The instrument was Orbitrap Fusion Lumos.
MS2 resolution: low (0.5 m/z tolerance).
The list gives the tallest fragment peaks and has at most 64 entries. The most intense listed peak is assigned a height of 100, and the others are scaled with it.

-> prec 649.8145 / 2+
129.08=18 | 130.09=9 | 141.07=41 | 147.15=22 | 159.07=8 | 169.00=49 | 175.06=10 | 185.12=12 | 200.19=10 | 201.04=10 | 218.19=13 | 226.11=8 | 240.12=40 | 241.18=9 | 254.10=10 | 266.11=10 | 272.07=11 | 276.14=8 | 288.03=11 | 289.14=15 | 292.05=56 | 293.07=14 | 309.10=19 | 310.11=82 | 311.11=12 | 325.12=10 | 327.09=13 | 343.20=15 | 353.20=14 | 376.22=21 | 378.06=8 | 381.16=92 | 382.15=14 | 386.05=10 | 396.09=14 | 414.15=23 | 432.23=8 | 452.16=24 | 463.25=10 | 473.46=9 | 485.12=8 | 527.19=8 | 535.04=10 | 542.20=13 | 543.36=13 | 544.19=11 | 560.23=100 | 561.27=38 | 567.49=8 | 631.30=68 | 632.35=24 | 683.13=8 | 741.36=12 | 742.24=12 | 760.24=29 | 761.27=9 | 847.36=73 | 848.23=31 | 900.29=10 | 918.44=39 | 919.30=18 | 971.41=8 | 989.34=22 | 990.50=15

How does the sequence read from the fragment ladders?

Precursor m/z = 649.8145, charge = 2+, neutral mass = 1297.614 Da.

Start at 19.018 (water plus a proton) and follow the y series from the C-terminus:
y1 147.15: +128.13 = K/Q
y2 218.19: +71.04 = A
y3 289.14: +70.95 = A
y4 376.22: +87.08 = S
y5 463.25: +87.03 = S
y6 560.23: +96.98 = P
y7 631.30: +71.07 = A
y8 760.24: +128.94 = E
y9 847.36: +87.12 = S
y10 918.44: +71.08 = A
y11 989.34: +70.90 = A
Subtracting the last y ion from MH+: 309.28 = a gap, left open

Stepping through the b ions from the N-terminus, beginning from a proton (1.007):
b? 310.11: +309.10 = a gap, left open
b? 381.16: +71.05 = A
b? 452.16: +71.00 = A

Reading, N- to C-terminus: <309.10>AASEAPSSAA(K/Q) (unresolved stretches are given as masses).

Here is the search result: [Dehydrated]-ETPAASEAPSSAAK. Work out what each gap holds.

- [Dehydrated]-ETP: calculated 309.132, observed 309.10
Peptide mass: 1297.615 Da (calculated).

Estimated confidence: confident, 99%
Annotation: {"129.08": "y1-H2O", "147.15": "y1", "185.12": "a2", "200.19": "y2-H2O", "201.04": "y2-NH3", "218.19": "y2", "272.07": "y3-NH3", "289.14": "y3", "292.05": "b3-H2O", "310.11": "b3", "353.20": "a4", "376.22": "y4", "381.16": "b4", "382.15": "b4 13C", "452.16": "b5", "463.25": "y5", "560.23": "y6", "561.27": "y6 13C", "631.30": "y7", "632.35": "y7 13C", "760.24": "y8", "761.27": "y8 13C", "847.36": "y9", "848.23": "y9 13C", "918.44": "y10", "919.30": "y10 13C", "971.41": "y11-H2O", "989.34": "y11", "990.50": "y11 13C"}